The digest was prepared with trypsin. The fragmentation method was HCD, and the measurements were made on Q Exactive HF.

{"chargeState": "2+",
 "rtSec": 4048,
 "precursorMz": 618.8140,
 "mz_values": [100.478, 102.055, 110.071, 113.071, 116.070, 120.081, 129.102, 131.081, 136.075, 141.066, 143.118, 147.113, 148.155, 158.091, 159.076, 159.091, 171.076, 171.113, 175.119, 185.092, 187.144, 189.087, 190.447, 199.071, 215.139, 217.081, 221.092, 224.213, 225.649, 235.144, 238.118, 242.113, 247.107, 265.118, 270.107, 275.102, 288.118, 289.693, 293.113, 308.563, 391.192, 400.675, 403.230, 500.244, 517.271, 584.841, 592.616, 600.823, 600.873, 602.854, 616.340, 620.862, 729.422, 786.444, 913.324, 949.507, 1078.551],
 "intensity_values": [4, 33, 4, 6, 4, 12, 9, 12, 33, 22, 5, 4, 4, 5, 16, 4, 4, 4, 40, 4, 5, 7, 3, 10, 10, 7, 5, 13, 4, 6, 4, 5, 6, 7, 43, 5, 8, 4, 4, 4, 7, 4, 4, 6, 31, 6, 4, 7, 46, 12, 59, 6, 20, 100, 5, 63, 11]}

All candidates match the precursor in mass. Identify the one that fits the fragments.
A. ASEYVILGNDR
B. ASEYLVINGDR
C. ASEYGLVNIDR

ASEYGLVNIDR, option C. Matching b and y ions: 6 for A, 6 for B and 10 for C.

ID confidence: 0.99
Peak labels: {"175.119": "y1", "403.230": "y3", "517.271": "y4", "616.340": "y5", "729.422": "y6", "786.444": "y7", "949.507": "y8", "1078.551": "y9", "159.076": "b2", "288.118": "b3", "158.091": "y1-NH3", "500.244": "y4-NH3", "141.066": "b2-H2O", "270.107": "b3-H2O", "131.081": "a2", "143.118": "internal GL-CO", "171.113": "internal GL", "189.087": "internal SE-CO", "199.071": "internal SE-H2O", "217.081": "internal SE", "221.092": "internal YG", "265.118": "internal EY-CO", "275.102": "internal EY-H2O", "293.113": "internal EY", "102.055": "immonium E", "136.075": "immonium Y"}